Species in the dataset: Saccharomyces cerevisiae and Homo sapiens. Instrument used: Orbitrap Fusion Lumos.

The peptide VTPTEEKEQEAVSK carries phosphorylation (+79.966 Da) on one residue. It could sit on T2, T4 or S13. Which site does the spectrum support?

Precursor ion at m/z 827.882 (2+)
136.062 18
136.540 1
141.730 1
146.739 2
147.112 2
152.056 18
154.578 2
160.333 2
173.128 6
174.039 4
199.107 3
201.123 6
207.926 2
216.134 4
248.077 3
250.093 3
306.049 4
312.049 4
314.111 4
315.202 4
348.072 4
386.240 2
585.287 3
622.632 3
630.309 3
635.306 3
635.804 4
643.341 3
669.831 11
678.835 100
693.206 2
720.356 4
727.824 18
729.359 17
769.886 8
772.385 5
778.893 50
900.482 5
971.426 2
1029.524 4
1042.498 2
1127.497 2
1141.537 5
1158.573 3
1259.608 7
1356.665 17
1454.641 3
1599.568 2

The modified site is S13, giving VTPTEEKEQEAVS(+79.97)K. Agreement with y2 at 314.111, b9 at 1042.498 and y9 at 1127.497 is found for S13 but not for T4. Evidence: b2 at 201.123, y2 at 314.111 and y12^2 at 727.824. Fits S13. Does not fit T2.

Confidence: firm
What each peak is: 678.835 (y12-H3PO4^2); 778.893 (precursor-H3PO4^2); 727.824 (y12^2); 1356.665 (y12-H3PO4); 729.359 (y13-H3PO4^2); 1259.608 (y11-H3PO4); 201.123 (b2); 173.128 (a2); 900.482 (y8-H3PO4); 772.385 (y7-H3PO4); 1029.524 (y9-H3PO4); 315.202 (y3-H3PO4); 216.134 (y2-H3PO4); 314.111 (y2); 199.107 (int(TP)); 1454.641 (y12); 630.309 (y11-H3PO4^2); 1158.573 (y10-H3PO4); 643.341 (y6-H3PO4); 585.287 (int(PTEEK)); 1042.498 (b9); 1127.497 (y9); 386.240 (y4-H3PO4); 147.112 (y1)